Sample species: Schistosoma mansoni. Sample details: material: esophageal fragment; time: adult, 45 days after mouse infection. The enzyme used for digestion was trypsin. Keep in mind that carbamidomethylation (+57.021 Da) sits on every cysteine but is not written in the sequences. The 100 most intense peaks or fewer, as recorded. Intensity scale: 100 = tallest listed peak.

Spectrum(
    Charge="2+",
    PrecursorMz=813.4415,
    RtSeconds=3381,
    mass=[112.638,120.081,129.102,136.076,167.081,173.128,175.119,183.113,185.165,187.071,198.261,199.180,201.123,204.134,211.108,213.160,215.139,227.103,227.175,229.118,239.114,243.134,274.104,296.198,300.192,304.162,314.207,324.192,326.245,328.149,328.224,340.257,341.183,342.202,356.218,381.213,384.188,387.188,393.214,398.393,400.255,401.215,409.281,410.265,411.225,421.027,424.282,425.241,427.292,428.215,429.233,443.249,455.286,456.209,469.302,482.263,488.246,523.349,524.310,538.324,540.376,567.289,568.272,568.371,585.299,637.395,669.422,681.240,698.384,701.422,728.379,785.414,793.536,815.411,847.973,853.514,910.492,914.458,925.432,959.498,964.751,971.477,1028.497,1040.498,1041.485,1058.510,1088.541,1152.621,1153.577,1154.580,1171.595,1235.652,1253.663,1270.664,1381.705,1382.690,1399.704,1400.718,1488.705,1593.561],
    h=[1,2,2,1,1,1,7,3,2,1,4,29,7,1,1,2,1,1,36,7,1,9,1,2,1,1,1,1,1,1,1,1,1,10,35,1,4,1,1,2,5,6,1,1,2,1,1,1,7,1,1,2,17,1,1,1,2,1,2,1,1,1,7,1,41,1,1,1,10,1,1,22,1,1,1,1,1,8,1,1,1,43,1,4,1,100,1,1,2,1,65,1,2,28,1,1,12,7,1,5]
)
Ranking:
* LLEVISGESLPSPER (99%)
Mods: none
Precursor error: +0.8 ppm
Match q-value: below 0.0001
Precursor neutral mass: 1624.868 Da
Order taken from the database: none
What each peak is: 173.13 [int(IS-CO)] | 175.12 [y1] | 183.11 [int(IS-H2O)] | 185.17 [int(VI-CO)] | 187.07 [int(GE)] | 199.18 [a2] | 201.12 [int(IS)] | 211.11 [int(EV-H2O)] | 213.16 [int(VI)] | 227.10 [int(PE)] | 227.18 [b2] | 229.12 [int(EV)] | 274.10 [int(SGE)] | 300.19 [int(VIS)] | 304.16 [y2] | 324.19 [int(LEV-H2O)] | 328.22 [a3] | 342.20 [int(LEV)] | 356.22 [b3] | 384.19 [y3-NH3] | 387.19 [int(ISGE)] | 393.21 [y7++] | 401.22 [y3] | 427.29 [a4] | 429.23 [int(EVIS)] | 455.29 [b4] | 488.25 [y4] | 540.38 [a5] | 567.29 [y5-H2O] | 568.27 [y5-NH3] | 568.37 [b5] | 585.30 [y5] | 637.40 [b6-H2O] | 698.38 [y6] | 785.41 [y7] | 910.49 [b9-H2O] | 914.46 [y8] | 971.48 [y9] | 1040.50 [y10-H2O] | 1041.49 [y10-NH3] | 1058.51 [y10] | 1153.58 [y11-H2O] | 1154.58 [y11-H2O isotope] | 1171.60 [y11] | 1270.66 [y12] | 1381.71 [y13-H2O] | 1382.69 [y13-NH3] | 1399.70 [y13] | 1400.72 [y13 isotope]
Likely interfering peptide: IELIRPVSEDTVEEETSLPVGK (3+, m/z 814.10): 204.13 [y2] | 243.13 [b2] | 400.26 [y4] | 469.30 [b4] | 701.42 [y7] | 959.50 [y9] | 1088.54 [y10] | 1152.62 [b10]